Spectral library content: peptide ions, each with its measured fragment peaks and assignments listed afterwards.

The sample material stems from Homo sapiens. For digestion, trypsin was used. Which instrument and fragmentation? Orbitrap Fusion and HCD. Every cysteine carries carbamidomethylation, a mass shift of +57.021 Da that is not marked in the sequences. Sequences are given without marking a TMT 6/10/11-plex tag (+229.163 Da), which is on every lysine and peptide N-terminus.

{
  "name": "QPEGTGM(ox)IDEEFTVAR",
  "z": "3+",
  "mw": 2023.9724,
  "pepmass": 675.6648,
  "MZ": [120.080, 124.039, 141.065, 175.118, 205.063, 229.127, 230.170, 245.076, 246.155, 248.180, 330.230, 345.224, 358.228, 362.694, 376.274, 377.207, 391.204, 429.264, 446.271, 484.273, 576.399, 584.322, 593.339, 615.864, 640.361, 641.344, 714.397, 722.382, 742.392, 781.406, 798.448, 799.413, 833.411, 851.424, 854.458, 882.449, 936.025, 946.449, 966.451, 1079.531],
  "i": [21, 11, 11, 48, 11, 13, 62, 17, 18, 15, 18, 12, 100, 26, 23, 12, 30, 20, 26, 18, 13, 34, 43, 12, 17, 24, 11, 37, 16, 16, 14, 81, 19, 51, 13, 14, 14, 25, 72, 25],
  "ion": ["imm F", "", "", "y1", "GM(ox) internal", "y2-NH3", "whole tag", "DE internal", "y2", "", "a1", "y3", "b1", "", "", "", "", "", "y4", "", "", "b3", "y5", "", "", "b4", "a5", "y6", "b5", "b6-H2O", "", "b6", "y7-H2O", "y7", "", "b7-CH4SO", "", "b7", "y8", "y9"]
}
Confidence: confident